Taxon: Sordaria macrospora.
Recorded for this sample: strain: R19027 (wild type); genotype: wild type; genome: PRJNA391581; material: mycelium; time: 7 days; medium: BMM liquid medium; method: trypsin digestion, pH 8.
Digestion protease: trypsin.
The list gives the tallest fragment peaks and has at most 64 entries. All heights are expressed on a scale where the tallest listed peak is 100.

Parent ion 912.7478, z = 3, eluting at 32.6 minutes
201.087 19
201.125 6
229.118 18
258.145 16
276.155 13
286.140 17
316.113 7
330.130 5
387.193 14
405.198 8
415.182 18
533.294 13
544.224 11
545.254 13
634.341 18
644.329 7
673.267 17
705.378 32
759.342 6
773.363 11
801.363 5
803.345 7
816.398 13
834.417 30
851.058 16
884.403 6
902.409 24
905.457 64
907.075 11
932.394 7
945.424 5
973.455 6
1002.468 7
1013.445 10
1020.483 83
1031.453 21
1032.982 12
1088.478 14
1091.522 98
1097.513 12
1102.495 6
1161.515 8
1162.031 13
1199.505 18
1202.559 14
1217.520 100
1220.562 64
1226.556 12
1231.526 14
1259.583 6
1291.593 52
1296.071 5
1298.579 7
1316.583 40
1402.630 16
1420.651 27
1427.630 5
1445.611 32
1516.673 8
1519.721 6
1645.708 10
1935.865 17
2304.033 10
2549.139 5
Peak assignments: 1217.520 b11 | 1091.522 y10 | 1020.483 y9 | 1220.562 y11 | 905.457 y8 | 1291.593 y12 | 1316.583 b12 | 705.378 y6 | 834.417 y7 | 1420.651 y13 | 902.409 b8 | 1031.453 b9 | 201.087 int(EA) | 229.118 int(VE) | 634.341 y5 | 1199.505 b11-H2O | 415.182 b4 | 286.140 b3 | 673.267 b6 | 1935.865 y18 | 1402.630 y13-H2O | 258.145 a3 | 1202.559 y11-H2O | 1088.478 b10 | 276.155 y2 | 533.294 y4 | 773.363 a7 | 544.224 b5 | 907.075 parent-NH3³⁺ | 1013.445 b9-H2O | 2304.033 y21-H2O | 1645.708 b15 | 405.198 y3 | 1516.673 b14 | 316.113 int(EGE) | 1002.468 y9-H2O | 1298.579 b12-H2O | 1519.721 y14 | 201.125 int(VE-CO) | 884.403 b8-H2O | 1427.630 b13-H2O | 330.130 int(EAE) | 801.363 b7
Peptide matches:
  ADVEEEKTEGEVEAEADAEATKEEK (99%)
Modified residues: none; Bonds covered: 21 of 24; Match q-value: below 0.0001; Protein: HTH APSES-type domain-containing protein (SMACR_04680, A0A8S8ZTE3); Location: 387-411; Neutral mass: 2735.222 Da; Stretches of unproven order: A1-V3, E24-K25